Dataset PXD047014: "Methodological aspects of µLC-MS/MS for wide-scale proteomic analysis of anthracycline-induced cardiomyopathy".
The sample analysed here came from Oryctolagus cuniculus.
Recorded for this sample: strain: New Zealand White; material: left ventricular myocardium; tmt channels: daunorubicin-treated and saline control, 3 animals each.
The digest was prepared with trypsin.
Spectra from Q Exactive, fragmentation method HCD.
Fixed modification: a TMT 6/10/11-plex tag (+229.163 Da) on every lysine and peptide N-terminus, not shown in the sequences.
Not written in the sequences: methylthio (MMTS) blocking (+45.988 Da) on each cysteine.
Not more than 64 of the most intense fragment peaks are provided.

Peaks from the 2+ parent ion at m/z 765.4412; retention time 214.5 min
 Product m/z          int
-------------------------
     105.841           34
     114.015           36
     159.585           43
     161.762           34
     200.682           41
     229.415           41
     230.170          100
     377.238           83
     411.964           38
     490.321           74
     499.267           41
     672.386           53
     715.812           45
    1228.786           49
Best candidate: FLVGPDGVPIMR
Conf.: probable, 90%
Elemental formula: C68[13C]4H117N16[15N]O17S | Monoisotopic mass: 1528.8639 Da | Precursor mass error: +2.6 ppm | Explained intensity: 49% | Protein: Glutathione peroxidase (GPX3, A0A5F9D3E9) | Taxon: Oryctolagus cuniculus | Order not shown by the fragments: V3-D6, G7-R12
Assigned peaks: cleaved tag 230.170, b1 377.238, b2 490.321, y4-NH3 499.267, y6 672.386